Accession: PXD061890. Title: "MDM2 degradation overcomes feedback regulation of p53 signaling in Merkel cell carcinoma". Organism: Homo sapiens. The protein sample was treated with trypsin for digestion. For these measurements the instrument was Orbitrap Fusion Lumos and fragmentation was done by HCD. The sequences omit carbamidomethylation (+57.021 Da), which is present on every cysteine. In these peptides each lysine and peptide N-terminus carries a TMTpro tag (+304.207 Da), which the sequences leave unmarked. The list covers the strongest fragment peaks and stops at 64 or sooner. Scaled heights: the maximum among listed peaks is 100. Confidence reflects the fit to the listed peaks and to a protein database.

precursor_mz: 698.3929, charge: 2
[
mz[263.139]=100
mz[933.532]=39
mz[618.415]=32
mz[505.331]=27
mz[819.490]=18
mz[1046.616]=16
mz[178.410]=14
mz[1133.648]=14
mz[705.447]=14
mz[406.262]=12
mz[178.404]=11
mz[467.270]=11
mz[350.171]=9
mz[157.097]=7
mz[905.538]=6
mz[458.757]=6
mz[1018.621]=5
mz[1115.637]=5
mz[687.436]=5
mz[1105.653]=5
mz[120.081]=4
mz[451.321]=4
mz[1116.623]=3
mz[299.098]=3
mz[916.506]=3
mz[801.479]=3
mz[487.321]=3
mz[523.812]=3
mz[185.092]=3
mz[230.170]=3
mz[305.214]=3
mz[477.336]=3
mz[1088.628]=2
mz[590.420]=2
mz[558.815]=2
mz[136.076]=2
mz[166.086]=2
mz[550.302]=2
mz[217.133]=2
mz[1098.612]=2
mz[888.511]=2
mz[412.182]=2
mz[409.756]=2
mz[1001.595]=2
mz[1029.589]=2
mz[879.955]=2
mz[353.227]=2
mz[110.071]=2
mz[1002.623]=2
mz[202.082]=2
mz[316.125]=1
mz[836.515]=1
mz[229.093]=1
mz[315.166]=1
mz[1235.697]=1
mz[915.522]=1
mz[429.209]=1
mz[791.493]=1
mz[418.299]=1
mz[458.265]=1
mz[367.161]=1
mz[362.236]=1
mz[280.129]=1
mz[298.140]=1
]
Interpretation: TVLSNNLSPF
Confidence: 99%
Matched intensity: 80%
Backbone bonds with an ion: 9 of 9
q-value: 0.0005
Protein: Histone acetyltransferase p300 (EP300, Q09472)
Organism: Homo sapiens
Measured neutral mass: 1394.771 Da
Residues whose order the peaks leave open: none
Marked peaks: 263.139 y2, 933.532 b6, 618.415 b3, 505.331 b2, 819.490 b5, 1046.616 b7, 1133.648 b8, 705.447 b4, 406.262 b1, 350.171 y3, 157.097 int. SP-CO, 905.538 a6, 1018.621 a7, 1115.637 b8-H2O, 687.436 b4-H2O, 1105.653 a8, 120.081 immonium F, 1116.623 b8-NH3, 916.506 b6-NH3, 801.479 b5-H2O, 487.321 b2-H2O, 185.092 int. SP, 305.214 intact tag, 477.336 a2, 590.420 a3, 166.086 y1, 1029.589 b7-NH3, 202.082 int. SN, 316.125 int. SNN, 229.093 int. NN, 315.166 int. LSN, 915.522 b6-H2O, 429.209 int. LSNN, 791.493 a5